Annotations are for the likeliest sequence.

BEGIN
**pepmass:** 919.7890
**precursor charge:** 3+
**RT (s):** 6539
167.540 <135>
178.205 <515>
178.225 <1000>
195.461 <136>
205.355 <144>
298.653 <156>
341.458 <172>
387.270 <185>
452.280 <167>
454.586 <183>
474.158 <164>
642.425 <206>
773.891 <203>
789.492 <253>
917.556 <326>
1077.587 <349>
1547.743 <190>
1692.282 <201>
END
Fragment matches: {"y3": 387.270, "y6": 642.425, "y13++": 773.891, "y7": 789.492, "y8": 917.556, "y9": 1077.587}
Potential peptides:
  FYK[GG]VMDALEPADWC[Carbamidomethyl]QFAALIVR (90%)
Modified residues: a diglycine remnant of ubiquitin on K3 and carbamidomethylation on C14 | Elemental formula: C127H189N31O34S2 | Mass error: -0.1 ppm | Bond coverage: 6 of 21 | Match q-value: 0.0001 | Species: Homo sapiens

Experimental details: In terms of species, the sample is from Homo sapiens. Conditions of this sample: strain: HEK293T; material: cells; genotype: mysterin RZ finger mutant (H4509A) overexpression; extract: K-ε-GG ubiquitin remnant peptide enrichment. Proteolytic enzyme: trypsin. Peptides were fragmented with HCD and the spectra were recorded on Orbitrap Fusion Lumos.